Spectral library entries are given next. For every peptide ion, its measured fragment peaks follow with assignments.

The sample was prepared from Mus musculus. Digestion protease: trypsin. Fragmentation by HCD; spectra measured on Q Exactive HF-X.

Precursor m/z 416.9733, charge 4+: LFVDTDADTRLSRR
120.0716 2
120.0810 35 F immonium
129.1020 1
143.1176 3
169.0970 3
171.1125 2
173.1287 6 int LS-CO
175.1191 15 y1
180.9979 1
185.1286 1
187.1073 4 int VD-CO
189.0870 2 int DT-CO
201.1234 1 int LS
206.1028 1
215.1035 2 int VD
217.0811 1 int DT
219.1493 10
227.3460 1
233.1650 19 a2
258.1096 2
260.1975 1
261.1593 4 b2
263.4995 4 y6^3
294.6670 2
295.1695 3
325.5208 2 y8^3
331.2359 1
334.9880 1
341.2172 3
343.2005 2
345.9762 1
346.9738 3
352.1608 1
364.7286 2
371.2397 3 int TRL
382.2069 100
385.0796 1
385.7400 2 y6-H2O^2
386.2335 4 y6-NH3^2
394.7466 11 y6^2
397.5460 3 y10^3
400.2178 19
429.8849 2
435.8877 2 y11^3
436.2310 3
457.7573 1
478.7710 2 y8-H2O^2
479.2655 3 y8-NH3^2
487.7759 8 y8^2
499.3338 7
515.7714 1
517.2463 3
517.7628 2
533.2450 1
536.2870 2 y9-H2O^2
536.7802 2 y9-NH3^2
545.2913 5 y9^2
550.2723 5
566.2845 2
575.2822 2
575.7819 3
584.3742 4
586.8087 5 y10-H2O^2
595.8141 9 y10^2
614.3000 2
623.3126 3
630.3827 2
632.3669 4
635.8077 2
644.3221 10 y11-H2O^2
653.3292 19 y11^2
663.3514 5
681.4258 3
694.3621 2
702.8614 3 y12^2
734.3865 4
915.4439 2
Estimated probability: 0.99